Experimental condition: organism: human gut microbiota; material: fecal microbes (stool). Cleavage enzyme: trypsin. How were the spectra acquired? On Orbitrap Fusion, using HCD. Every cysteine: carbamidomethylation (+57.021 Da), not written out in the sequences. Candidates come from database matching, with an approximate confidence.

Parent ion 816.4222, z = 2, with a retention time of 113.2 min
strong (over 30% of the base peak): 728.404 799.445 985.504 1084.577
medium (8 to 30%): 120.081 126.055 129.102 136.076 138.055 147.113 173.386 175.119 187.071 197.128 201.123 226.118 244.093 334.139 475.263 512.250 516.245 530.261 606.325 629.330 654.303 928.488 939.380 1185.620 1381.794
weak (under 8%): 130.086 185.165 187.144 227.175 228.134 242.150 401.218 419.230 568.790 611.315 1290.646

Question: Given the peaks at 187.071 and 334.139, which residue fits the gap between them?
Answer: The distance between the peaks is 147.068, which fits the residue mass of phenylalanine (F), 147.068.

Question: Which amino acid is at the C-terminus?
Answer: It is arginine (R).

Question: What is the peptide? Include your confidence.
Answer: EGFLTVGEAPGVTAQR (confident)

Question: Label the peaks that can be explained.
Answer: 120.081: F immonium | 175.119: y1 | 187.071: b2 | 201.123: TV internal | 226.118: APG internal | 334.139: b3 | 419.230: GFLT internal | 475.263: y4 | 530.261: b5-H2O | 629.330: b6-H2O | 728.404: y7 | 799.445: y8 | 928.488: y9 | 985.504: y10 | 1084.577: y11 | 1185.620: y12

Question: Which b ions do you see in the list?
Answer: b2 and b3.

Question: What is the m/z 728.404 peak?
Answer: Peak at m/z 728.404, assigned y7: the last 7 residues (PGVTAQR), charge 1+.